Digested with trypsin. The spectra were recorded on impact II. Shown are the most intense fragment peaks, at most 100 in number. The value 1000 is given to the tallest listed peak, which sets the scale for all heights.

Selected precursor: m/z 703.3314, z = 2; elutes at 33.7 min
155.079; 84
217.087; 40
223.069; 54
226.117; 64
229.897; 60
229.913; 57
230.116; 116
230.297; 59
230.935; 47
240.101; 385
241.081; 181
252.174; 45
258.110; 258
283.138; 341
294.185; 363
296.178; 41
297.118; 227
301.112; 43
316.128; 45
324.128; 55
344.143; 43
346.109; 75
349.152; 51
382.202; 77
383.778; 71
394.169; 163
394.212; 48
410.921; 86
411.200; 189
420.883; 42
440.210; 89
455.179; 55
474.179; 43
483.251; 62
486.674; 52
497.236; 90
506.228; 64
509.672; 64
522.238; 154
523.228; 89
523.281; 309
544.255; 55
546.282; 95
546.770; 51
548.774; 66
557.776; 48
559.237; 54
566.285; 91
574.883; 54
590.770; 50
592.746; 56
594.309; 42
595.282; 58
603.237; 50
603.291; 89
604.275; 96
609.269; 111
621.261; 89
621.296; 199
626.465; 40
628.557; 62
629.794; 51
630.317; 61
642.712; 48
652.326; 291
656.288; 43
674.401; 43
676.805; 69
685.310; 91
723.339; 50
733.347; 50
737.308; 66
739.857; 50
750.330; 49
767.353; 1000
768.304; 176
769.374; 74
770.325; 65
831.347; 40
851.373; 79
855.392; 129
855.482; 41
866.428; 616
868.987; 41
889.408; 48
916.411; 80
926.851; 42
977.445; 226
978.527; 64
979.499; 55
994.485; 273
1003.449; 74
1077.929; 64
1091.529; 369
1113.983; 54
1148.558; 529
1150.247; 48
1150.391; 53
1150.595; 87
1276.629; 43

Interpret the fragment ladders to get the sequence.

The neutral mass is 1404.648 Da for the 2+ precursor at m/z 703.3314.

Reading the y ions from the C-terminus, with water plus a proton (19.018) as the start:
y2 294.185: +275.167 = a gap that fits F + K (order open)
y4 523.281: +229.096 = a gap that fits Q + T (order open)
y5 652.326: +129.045 = E
y6 767.353: +115.027 = D
y7 866.428: +99.075 = V
y8 994.485: +128.057 = Q
y9 1091.529: +97.044 = P
y10 1148.558: +57.029 = G
y11 1276.629: +128.071 = Q
From the end of the y ladder to the whole peptide (MH+): 129.03 = E

So far the sequence reads EQGPQVDE[229.096][275.167], with masses in place of the unread parts.

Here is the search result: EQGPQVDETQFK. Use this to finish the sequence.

TQ weighs 229.106, for the gap of 229.096.
FK weighs 275.163, for the gap of 275.167.
Peptide mass: 1404.652 Da (calculated).

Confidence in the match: 0.99
Fragment annotation: 767.353 y6, 866.428 y7, 1148.558 y10, 240.101 b2-H2O, 1091.529 y9, 294.185 y2, 283.138 int. QGP, 523.281 y4, 652.326 y5, 994.485 y8, 258.110 b2, 297.118 b3-H2O, 977.445 y8-NH3, 621.296 b6-H2O, 411.200 int. QGPQ, 241.081 b2-NH3, 394.169 b4-H2O, 522.238 b5-H2O, 230.116 a2, 546.282 y9²⁺, 737.308 b7-NH3, 226.117 int. PQ, 506.228 int. ETQF, 750.330 y6-NH3, 344.143 int. VDE, 1276.629 y11